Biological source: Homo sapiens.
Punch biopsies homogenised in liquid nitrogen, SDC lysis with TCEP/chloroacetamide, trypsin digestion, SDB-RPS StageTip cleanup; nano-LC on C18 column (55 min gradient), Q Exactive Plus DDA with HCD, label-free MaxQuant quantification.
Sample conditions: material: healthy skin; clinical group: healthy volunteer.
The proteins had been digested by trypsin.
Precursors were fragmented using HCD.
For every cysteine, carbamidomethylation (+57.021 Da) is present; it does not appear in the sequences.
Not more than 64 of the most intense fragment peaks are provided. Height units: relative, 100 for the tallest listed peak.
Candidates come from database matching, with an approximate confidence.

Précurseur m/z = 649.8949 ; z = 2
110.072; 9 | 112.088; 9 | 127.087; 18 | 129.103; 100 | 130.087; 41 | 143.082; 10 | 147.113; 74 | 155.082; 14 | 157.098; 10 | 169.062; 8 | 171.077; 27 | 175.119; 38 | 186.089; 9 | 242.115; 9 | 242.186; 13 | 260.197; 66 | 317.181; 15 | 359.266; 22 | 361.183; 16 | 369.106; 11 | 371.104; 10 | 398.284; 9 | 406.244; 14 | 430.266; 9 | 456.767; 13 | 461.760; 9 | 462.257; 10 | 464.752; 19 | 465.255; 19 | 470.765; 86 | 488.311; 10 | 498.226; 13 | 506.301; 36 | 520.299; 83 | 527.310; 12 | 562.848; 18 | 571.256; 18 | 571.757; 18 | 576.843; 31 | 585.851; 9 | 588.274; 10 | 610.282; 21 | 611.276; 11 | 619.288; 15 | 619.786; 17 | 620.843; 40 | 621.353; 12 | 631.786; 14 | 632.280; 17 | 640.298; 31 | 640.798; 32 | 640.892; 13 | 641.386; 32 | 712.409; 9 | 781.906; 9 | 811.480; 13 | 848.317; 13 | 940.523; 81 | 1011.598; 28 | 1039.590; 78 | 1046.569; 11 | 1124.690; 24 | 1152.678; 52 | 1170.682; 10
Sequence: KIREGQVEVLK (very strong)
Modified residues: none
Theoretical neutral mass: 1297.7718 Da
Backbone bonds with an ion: 8 of 10
Source protein: Caveolae-associated protein 1 (CAVIN1, Q6NZI2)
Protein positions: 327-337
Protein's organism: Homo sapiens
Neutral mass: 1297.775 Da
Assigned peaks:
110.072; 9 <?> | 112.088; 9 <immonium R-NH3> | 127.087; 18 <?> | 129.103; 100 <y1-H2O> | 130.087; 41 <y1-NH3> | 143.082; 10 <?> | 147.113; 74 <y1> | 155.082; 14 <?> | 157.098; 10 <?> | 169.062; 8 <?> | 171.077; 27 <?> | 175.119; 38 <?> | 186.089; 9 <int GQ> | 242.115; 9 <?> | 242.186; 13 <b2> | 260.197; 66 <y2> | 317.181; 15 <?> | 359.266; 22 <y3> | 361.183; 16 <?> | 369.106; 11 <?> | 371.104; 10 <?> | 398.284; 9 <b3> | 406.244; 14 <b7^2+> | 430.266; 9 <?> | 456.767; 13 <?> | 461.760; 9 <b8-H2O^2+> | 462.257; 10 <b8-NH3^2+> | 464.752; 19 <?> | 465.255; 19 <?> | 470.765; 86 <b8^2+> | 488.311; 10 <y4> | 498.226; 13 <?> | 506.301; 36 <?> | 520.299; 83 <b9^2+> | 527.310; 12 <?> | 562.848; 18 <?> | 571.256; 18 <?> | 571.757; 18 <?> | 576.843; 31 <b10^2+> | 585.851; 9 <y10^2+> | 588.274; 10 <?> | 610.282; 21 <?> | 611.276; 11 <?> | 619.288; 15 <?> | 619.786; 17 <?> | 620.843; 40 <?> | 621.353; 12 <?> | 631.786; 14 <?> | 632.280; 17 <?> | 640.298; 31 <?> | 640.798; 32 <?> | 640.892; 13 <prec-H2O^2+> | 641.386; 32 <prec-NH3^2+> | 712.409; 9 <b6> | 781.906; 9 <?> | 811.480; 13 <b7> | 848.317; 13 <?> | 940.523; 81 <b8> | 1011.598; 28 <a9> | 1039.590; 78 <b9> | 1046.569; 11 <?> | 1124.690; 24 <?> | 1152.678; 52 <b10> | 1170.682; 10 <y10>